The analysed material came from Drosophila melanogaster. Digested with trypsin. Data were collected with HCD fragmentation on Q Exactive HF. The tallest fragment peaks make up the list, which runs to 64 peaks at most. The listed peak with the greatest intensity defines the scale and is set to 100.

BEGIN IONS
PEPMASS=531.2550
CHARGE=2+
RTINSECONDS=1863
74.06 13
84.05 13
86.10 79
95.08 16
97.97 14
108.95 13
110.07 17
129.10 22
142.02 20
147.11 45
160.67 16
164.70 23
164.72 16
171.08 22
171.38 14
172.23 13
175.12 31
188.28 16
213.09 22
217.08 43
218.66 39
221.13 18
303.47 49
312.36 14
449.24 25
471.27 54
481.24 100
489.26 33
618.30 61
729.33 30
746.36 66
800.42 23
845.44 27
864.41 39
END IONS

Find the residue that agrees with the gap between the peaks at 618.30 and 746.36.
The interval measures 128.06 and matches glutamine (Q), residue mass 128.06.

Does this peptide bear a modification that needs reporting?
No.

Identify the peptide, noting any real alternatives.
TDVQEWQR
Probability: 0.99

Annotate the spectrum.
175.12 y1
489.26 y3
618.30 y4
746.36 y5
845.44 y6
217.08 b2
729.33 y5-NH3
74.06 a1
84.05 E-H2O immonium